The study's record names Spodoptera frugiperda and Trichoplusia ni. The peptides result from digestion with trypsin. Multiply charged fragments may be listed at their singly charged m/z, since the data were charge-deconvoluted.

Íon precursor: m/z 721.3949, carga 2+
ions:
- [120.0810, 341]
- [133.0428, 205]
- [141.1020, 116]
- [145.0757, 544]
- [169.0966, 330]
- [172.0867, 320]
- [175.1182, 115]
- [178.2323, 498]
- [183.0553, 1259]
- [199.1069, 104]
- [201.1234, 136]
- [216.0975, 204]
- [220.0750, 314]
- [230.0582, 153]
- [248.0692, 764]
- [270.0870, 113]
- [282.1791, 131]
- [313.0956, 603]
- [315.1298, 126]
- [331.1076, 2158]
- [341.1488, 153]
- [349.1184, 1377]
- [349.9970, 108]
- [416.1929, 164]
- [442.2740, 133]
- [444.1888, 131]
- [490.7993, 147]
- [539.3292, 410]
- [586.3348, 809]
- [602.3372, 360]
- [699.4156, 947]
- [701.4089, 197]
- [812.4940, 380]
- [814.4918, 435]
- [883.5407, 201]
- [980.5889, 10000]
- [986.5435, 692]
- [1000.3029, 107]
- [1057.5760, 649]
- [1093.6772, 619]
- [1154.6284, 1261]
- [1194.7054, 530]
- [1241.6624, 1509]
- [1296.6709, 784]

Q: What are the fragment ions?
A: 175.1182 is y1 +R; 586.3348 is y6; 699.4156 is y7 +L; 812.4940 is y8 +I; 883.5407 is y9 +A; 442.2740 is y9^2; 980.5889 is y10 +P; 490.7993 is y10^2; 1093.6772 is y11 +L; 1194.7054 is y12 +T; 248.0692 is b2 +C[Carbamidomethyl]S; 349.1184 is b3 +T; 230.0582 is b2-H2O; 331.1076 is b3-H2O; 444.1888 is b4-H2O; 133.0428 is a1; 220.0750 is a2; 141.1020 is internal-PA-CO; 169.0966 is internal-PA; 201.1234 is internal-SL; 282.1791 is internal-LPA

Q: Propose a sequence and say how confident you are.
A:
#1 C[Carbamidomethyl]STLPAILGGSLPR - 99%

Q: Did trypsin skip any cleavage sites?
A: No, none.

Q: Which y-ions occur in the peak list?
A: y1, y6, y7, y8, y9, y10, y11 and y12.

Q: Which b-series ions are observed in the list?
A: b2 and b3.

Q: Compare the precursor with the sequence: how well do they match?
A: With a calculated m/z of 721.3952, the error comes to -0.4 ppm.